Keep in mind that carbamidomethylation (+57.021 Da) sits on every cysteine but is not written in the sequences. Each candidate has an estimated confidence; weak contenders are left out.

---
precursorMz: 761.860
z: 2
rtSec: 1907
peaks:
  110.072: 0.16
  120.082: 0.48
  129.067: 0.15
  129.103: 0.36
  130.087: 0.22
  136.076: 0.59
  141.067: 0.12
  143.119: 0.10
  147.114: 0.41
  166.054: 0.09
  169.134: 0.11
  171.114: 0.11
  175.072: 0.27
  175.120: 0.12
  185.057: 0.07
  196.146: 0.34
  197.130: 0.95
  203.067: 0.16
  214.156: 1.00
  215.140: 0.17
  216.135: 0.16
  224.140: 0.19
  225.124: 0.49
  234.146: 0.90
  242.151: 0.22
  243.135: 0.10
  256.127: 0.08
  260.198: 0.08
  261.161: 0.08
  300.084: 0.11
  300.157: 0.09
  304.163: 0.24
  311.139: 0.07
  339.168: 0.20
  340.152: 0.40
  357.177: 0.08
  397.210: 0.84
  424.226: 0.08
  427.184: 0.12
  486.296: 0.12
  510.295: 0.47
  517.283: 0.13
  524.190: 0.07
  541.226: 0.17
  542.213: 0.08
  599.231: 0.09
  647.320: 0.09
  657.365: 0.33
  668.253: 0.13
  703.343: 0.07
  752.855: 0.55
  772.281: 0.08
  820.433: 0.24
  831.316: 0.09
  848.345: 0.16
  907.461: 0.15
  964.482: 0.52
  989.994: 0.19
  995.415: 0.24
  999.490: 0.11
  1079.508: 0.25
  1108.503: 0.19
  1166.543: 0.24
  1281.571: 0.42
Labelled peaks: 120.082 (imm. F) | 129.103 (y(1)-H2O) | 130.087 (y(1)-NH3) | 136.076 (imm. Y) | 147.114 (y(1)) | 175.072 (internal-DS-CO) | 185.057 (internal-DS-H2O) | 203.067 (internal-DS) | 214.156 (a(2)) | 216.135 (y(2)-H2O) | 224.140 (b(2)-H2O) | 225.124 (b(2)-NH3) | 234.146 (y(2)) | 242.151 (b(2)) | 261.161 (internal-FL) | 311.139 (internal-YF) | 339.168 (b(3)-H2O) | 340.152 (b(3)-NH3) | 357.177 (b(3)) | 397.210 (y(3)) | 424.226 (internal-YFL) | 427.184 (b(4)-NH3) | 510.295 (y(4)) | 541.226 (b(5)-H2O) | 542.213 (b(5)-NH3) | 599.231 (b(6)-NH3) | 657.365 (y(5)) | 752.855 (precursor-H2O++) | 820.433 (y(6)) | 848.345 (b(8)-H2O) | 907.461 (y(7)) | 964.482 (y(8)) | 995.415 (b(9)-H2O) | 1079.508 (y(9)) | 1108.503 (b(10)-H2O) | 1166.543 (y(10)) | 1281.571 (y(11))
Leading candidate: QLDSDGSYFLYSK, probability 99%
Formula: C69H99N15O24 | Calculated mass: 1521.6987 Da | Intensity explained: 73% | Bond coverage: 11 of 12 | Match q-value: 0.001 | Cleavage: one end was not made by the enzyme | Residues whose order the peaks leave open: Q1-L2

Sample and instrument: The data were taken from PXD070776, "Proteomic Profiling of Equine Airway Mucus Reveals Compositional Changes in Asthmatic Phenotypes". The sample derives from Equus caballus. Recorded for this sample: material: airway mucus from bronchoalveolar lavage fluid; extract: Alcian Blue precipitated mucus pellet, FASP tryptic digest. Digestion enzyme: trypsin. Note that the data were acquired on Q Exactive HF with HCD fragmentation.